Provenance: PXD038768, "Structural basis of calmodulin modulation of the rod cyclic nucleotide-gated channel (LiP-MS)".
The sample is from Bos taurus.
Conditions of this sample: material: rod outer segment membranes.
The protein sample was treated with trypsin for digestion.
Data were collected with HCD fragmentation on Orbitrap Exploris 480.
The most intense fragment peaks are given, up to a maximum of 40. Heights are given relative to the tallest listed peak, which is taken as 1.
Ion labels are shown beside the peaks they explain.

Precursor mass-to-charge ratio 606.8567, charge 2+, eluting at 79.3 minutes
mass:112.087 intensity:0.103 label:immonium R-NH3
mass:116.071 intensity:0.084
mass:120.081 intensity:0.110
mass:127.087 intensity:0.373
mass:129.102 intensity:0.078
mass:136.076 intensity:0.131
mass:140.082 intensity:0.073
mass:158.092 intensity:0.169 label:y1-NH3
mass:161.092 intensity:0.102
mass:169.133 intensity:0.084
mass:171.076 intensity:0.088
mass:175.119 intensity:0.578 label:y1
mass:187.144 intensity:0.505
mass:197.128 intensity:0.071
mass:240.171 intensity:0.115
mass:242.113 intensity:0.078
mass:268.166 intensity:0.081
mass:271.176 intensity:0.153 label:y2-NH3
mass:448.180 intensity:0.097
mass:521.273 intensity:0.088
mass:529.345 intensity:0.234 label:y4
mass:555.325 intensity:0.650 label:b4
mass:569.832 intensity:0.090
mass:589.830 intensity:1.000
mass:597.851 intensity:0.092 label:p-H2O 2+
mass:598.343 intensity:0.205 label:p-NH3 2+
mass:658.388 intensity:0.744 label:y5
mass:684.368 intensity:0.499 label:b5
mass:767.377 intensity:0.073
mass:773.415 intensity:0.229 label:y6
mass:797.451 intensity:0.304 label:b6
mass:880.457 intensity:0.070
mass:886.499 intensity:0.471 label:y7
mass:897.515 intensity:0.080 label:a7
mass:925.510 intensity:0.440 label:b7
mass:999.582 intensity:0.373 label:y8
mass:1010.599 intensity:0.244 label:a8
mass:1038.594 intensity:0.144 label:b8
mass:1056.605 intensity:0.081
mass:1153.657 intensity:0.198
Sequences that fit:
#1 [Carbamidomethyl]-RLLDELQLR, probability 70%
Neutral mass: 1211.699 Da